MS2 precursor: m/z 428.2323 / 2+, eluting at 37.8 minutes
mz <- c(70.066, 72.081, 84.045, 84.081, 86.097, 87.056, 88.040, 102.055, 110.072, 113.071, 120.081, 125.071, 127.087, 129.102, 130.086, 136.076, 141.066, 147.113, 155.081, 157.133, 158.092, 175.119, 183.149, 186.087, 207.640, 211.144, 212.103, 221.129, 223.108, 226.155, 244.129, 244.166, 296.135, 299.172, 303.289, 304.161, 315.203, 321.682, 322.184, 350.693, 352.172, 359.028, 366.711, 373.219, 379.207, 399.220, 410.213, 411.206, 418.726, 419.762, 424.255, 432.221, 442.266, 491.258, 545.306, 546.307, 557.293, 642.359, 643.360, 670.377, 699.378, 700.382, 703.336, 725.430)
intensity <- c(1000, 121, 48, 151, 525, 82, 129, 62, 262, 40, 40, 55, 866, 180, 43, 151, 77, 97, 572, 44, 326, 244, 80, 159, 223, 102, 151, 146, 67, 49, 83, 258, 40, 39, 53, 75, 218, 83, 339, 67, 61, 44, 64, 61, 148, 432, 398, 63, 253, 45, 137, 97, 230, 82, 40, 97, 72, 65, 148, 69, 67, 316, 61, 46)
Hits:
#1 NALDPTPK: high
PTMs: none
Calculated mass: 854.4498 Da
Share of listed intensity explained: 34%
Backbone bonds with an ion: 5 of 7
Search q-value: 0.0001
Peaks accounted for:
70.066 immonium P
84.081 immonium K-NH3
86.097 immonium L/I
87.056 a1
88.040 immonium D
129.102 y1-H2O
130.086 y1-NH3
147.113 y1
158.092 a2
186.087 b2
226.155 y2-H2O
244.166 y2
299.172 b3
424.255 y4-H2O
442.266 y4
557.293 y5
670.377 y6

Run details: The sample comes from Mus musculus. The digest was prepared with trypsin. Spectra were acquired by HCD fragmentation.